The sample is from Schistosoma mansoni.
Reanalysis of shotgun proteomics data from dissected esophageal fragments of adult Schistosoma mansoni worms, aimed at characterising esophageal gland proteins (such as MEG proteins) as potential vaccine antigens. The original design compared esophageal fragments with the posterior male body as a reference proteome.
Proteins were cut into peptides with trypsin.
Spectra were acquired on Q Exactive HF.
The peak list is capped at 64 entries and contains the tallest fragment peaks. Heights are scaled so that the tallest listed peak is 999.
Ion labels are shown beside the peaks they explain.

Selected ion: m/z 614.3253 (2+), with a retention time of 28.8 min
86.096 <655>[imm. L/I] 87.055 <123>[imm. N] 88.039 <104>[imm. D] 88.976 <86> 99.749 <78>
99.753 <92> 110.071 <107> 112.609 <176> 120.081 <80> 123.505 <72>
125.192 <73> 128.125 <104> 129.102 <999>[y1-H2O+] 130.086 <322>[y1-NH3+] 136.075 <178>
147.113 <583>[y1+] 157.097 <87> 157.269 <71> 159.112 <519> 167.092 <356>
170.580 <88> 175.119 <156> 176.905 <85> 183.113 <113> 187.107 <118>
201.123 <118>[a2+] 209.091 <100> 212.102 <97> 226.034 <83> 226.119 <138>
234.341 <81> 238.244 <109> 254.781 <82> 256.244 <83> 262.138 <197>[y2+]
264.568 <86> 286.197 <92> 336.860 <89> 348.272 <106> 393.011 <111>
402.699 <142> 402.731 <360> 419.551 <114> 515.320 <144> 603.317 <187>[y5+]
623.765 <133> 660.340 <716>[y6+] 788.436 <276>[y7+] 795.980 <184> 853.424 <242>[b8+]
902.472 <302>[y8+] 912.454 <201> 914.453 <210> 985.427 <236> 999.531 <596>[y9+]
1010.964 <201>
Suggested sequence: LDPNKGPMIDK (very strong, 99%)
Chemical formula: C53H90N14O17S
Explained intensity: 48%
Protein: RGS domain-containing protein (G4LX25)
Species: Schistosoma mansoni
Neutral mass: 1226.636 Da